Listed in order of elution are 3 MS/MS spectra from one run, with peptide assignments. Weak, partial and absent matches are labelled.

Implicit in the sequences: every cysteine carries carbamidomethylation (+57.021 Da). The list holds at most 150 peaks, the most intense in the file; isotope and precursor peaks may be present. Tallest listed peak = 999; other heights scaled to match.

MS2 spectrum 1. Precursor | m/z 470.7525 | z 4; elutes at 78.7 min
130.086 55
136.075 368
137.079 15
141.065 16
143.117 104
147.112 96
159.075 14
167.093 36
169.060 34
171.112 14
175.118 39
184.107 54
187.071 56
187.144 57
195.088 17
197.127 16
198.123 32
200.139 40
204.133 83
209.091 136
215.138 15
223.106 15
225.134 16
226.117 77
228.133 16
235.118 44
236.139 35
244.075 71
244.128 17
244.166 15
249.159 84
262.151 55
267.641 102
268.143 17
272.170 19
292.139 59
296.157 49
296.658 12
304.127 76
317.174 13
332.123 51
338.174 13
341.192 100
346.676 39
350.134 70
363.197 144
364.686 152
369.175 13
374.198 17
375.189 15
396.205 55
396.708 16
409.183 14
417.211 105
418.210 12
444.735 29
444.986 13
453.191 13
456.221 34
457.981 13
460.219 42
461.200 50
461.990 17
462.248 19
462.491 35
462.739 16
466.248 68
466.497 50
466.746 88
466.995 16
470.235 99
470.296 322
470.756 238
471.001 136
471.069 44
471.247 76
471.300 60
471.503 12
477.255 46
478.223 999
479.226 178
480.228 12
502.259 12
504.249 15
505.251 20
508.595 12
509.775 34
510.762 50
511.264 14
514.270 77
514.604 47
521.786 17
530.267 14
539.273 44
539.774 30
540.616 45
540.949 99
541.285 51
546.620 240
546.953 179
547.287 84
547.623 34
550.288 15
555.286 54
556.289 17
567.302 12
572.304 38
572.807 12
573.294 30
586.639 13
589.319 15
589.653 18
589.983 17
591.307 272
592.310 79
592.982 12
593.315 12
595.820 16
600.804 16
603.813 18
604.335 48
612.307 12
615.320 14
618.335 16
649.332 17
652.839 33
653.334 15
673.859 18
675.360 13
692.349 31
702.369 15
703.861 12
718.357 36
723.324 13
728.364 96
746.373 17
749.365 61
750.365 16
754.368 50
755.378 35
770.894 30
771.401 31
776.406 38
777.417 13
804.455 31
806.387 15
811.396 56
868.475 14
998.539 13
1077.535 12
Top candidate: unidentified

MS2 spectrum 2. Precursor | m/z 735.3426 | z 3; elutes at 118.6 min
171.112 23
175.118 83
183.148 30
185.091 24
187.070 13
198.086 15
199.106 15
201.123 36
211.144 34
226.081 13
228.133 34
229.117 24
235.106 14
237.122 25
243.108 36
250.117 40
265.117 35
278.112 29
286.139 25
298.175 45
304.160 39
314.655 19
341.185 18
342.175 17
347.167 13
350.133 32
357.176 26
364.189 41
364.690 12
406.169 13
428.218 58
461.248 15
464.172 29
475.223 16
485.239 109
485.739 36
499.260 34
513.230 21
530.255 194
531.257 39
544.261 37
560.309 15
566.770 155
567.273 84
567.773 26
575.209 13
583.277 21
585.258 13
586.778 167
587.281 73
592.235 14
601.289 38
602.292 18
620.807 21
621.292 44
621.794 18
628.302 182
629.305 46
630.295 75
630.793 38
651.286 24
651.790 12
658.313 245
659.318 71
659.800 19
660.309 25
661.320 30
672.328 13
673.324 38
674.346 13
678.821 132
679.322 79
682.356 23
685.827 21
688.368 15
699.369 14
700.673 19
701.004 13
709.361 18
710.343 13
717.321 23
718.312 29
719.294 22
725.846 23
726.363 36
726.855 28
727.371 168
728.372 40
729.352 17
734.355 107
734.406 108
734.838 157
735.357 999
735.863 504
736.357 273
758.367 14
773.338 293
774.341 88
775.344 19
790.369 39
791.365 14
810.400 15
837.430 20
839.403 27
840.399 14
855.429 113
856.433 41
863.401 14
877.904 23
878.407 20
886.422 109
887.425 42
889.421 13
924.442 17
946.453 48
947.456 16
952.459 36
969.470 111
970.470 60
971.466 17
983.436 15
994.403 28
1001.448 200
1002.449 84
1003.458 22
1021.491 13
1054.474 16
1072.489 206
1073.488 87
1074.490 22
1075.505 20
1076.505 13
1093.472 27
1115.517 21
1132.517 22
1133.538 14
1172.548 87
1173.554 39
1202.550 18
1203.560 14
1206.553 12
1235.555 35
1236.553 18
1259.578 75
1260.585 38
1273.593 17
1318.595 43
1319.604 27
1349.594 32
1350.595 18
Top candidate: no peptide assigned

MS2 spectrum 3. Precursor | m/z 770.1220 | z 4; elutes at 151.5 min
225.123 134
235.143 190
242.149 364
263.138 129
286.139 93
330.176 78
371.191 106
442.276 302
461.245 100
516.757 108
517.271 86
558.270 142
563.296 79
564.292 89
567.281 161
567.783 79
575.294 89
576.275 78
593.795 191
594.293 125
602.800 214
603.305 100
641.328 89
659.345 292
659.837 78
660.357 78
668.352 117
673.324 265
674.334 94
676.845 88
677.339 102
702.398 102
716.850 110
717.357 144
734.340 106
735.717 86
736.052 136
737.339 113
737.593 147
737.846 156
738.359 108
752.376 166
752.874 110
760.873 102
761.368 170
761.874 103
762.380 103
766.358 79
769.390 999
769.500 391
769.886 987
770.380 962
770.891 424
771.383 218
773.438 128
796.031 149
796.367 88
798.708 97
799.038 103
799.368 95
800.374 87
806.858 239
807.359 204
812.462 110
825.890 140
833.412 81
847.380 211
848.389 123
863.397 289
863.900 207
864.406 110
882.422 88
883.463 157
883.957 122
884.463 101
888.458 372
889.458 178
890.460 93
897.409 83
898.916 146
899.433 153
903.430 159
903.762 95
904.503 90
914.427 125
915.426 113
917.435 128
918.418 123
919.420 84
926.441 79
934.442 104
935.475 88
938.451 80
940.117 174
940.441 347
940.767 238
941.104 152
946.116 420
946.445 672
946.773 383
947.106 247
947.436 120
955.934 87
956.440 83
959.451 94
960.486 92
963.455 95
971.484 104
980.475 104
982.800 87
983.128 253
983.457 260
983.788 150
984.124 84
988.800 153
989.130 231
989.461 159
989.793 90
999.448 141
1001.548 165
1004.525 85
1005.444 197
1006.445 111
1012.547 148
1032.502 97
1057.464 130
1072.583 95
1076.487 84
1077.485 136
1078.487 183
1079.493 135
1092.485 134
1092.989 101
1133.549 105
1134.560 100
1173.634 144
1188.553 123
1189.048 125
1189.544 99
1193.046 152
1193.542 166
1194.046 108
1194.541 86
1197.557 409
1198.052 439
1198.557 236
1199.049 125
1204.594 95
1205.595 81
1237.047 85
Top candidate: no confident match

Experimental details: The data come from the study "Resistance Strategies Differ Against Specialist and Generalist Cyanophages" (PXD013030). Recorded for this sample: organism: Synechococcus; treatment: cyanophage infection. Enzymatic digestion was performed using trypsin. Instrument: Q Exactive (fragmentation by HCD).